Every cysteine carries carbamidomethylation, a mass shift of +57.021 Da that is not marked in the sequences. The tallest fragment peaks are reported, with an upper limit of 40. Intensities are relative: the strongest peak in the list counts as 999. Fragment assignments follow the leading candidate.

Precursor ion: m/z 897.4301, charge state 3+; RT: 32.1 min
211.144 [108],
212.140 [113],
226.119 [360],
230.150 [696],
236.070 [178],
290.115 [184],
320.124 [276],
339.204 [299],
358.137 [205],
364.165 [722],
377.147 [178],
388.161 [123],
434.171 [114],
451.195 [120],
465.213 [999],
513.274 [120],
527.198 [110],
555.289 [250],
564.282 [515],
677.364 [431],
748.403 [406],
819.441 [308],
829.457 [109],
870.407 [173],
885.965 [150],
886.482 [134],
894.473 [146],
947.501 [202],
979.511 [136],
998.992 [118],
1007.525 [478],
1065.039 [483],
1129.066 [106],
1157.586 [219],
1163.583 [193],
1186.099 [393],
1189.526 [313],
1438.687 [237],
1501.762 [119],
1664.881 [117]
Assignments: int(PL) (211.144); int(TK-H2O) (212.140); int(TK) (230.150); y2 (236.070); b3 (320.124); int(PLQ) (339.204); int(GGQD) (358.137); y3 (364.165); b4 (377.147); b5 (434.171); y4 (465.213); y5 (564.282); y6 (677.364); y7 (748.403); y8 (819.441); y10 (947.501); y20^2 (1007.525); y21^2 (1065.039); y22^2 (1129.066); y23^2 (1157.586); y12 (1163.583); y24^2 (1186.099); b12 (1189.526); y15 (1501.762)
First choice: DGFGGQDGGELRPLQSEGAAALVTKGC, near certain, 99%
Modifications: only the fixed ones; Error: -3.0 ppm; Backbone bonds with an ion: 15 of 26; Source protein: Prolyl hydroxylase EGLN2 (EGLN2, Q96KS0); Position in protein: 78-104; Neutral mass: 2689.268 Da; Specificity: one end was not made by the enzyme; Stretches of unproven order: D1-F3, G8-R12, P13-Q15, S16-E17, G18-A19, G26-C27

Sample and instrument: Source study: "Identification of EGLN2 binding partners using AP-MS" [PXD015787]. Taxon: Homo sapiens. The sample: material: cell lysate GST pull-down; extract: GST affinity purification, tryptic peptides. Protease: trypsin. The spectra come from Q Exactive, and fragmentation was by HCD.